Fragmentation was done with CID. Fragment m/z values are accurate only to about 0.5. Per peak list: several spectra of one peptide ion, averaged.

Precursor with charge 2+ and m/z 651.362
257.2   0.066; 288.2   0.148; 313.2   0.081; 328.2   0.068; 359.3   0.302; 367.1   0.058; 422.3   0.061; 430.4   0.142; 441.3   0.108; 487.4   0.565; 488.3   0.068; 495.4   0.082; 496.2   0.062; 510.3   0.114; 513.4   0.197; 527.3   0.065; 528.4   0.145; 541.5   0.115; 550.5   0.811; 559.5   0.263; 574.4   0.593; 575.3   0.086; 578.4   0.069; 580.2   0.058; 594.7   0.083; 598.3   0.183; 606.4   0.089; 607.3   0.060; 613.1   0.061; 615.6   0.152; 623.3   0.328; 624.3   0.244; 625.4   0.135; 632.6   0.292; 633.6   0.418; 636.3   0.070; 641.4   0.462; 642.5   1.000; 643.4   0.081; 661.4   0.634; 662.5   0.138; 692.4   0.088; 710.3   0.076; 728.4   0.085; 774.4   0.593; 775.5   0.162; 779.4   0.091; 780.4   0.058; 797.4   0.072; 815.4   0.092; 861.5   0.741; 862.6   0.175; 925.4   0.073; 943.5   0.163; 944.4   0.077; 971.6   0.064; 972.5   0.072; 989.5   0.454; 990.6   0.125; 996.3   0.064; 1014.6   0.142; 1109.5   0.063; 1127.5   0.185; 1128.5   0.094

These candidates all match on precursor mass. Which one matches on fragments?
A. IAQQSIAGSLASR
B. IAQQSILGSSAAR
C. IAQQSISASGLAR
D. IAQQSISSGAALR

D

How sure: very strong, 99%
Matched peaks:
642.5 → precursor-H2O++
861.5 → y9
661.4 → y7
574.4 → y6
774.4 → y8
487.4 → y5
641.4 → b6
989.5 → y10
623.3 → b6-H2O
359.3 → y3
559.5 → y11++
1127.5 → b12
862.6 → y9 isotope
943.5 → b10
775.5 → y8 isotope
288.2 → y2
528.4 → b5
1014.6 → b11
430.4 → y4
662.5 → y7 isotope
990.6 → y10 isotope
510.3 → b5-H2O
441.3 → b4
1128.5 → b12 isotope
815.4 → b8
575.3 → y6 isotope
728.4 → b7
495.4 → y10++
313.2 → b3
944.4 → b10 isotope
710.3 → b7-H2O
925.4 → b10-H2O
797.4 → b8-H2O
972.5 → y10-NH3
488.3 → y5 isotope
971.6 → y10-H2O
1109.5 → b12-H2O
422.3 → y9-H2O++